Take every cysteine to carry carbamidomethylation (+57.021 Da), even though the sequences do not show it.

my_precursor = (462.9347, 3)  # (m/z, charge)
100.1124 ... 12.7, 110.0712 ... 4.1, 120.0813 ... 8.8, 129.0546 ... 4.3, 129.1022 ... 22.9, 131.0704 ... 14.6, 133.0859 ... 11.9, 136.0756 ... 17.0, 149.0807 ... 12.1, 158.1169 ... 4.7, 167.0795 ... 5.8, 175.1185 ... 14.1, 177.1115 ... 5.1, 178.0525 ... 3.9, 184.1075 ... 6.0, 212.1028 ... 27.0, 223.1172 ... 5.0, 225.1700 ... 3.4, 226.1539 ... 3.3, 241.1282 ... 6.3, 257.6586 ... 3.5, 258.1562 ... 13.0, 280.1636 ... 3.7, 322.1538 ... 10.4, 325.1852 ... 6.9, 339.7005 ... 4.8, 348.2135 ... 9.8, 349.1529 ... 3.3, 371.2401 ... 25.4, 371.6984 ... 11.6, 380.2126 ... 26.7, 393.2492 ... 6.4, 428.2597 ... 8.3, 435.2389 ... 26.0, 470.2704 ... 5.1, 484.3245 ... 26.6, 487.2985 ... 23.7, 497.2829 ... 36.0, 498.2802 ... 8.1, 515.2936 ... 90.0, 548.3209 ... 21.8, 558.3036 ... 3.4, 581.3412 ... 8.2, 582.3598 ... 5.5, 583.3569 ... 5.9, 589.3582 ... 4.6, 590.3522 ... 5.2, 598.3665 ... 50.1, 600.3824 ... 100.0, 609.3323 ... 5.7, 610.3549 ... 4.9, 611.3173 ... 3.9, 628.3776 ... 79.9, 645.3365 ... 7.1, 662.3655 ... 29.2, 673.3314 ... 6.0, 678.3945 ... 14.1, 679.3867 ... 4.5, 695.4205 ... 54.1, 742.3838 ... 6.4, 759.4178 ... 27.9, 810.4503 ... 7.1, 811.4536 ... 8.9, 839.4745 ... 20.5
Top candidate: RLTGSLPNLLM[Oxidation]R
Probability: 0.98
Modified residues: oxidation on M11
Molecular formula: C59H107N19O17S
Precursor mass error: +0.7 ppm
Matched intensity: 73%
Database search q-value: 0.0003
Protein's organism: Homo sapiens
Measured neutral mass: 1385.782 Da
Order not fixed by the main ion series: R1-T3
Labelled peaks:
175.1185 → y1
184.1075 → int PN-CO
212.1028 → int PN
258.1562 → y2-CH4SO
322.1538 → y2
325.1852 → int LPN
348.2135 → y6-CH4SO^2
371.2401 → b3
371.6984 → y6-NH3^2
380.2126 → y6^2
428.2597 → b4
435.2389 → y3
484.3245 → y4-CH4SO
487.2985 → a5
497.2829 → b5-H2O
515.2936 → b5
548.3209 → y4
598.3665 → y5-CH4SO
600.3824 → a6
628.3776 → b6
645.3365 → y5-NH3
662.3655 → y5
695.4205 → y6-CH4SO
759.4178 → y6
839.4745 → b8

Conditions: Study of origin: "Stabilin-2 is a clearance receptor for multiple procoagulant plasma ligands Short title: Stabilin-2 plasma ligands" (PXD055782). The sample under study is from Homo sapiens. Proteins were digested with trypsin. Fragment spectra were generated by HCD and measured on Q Exactive.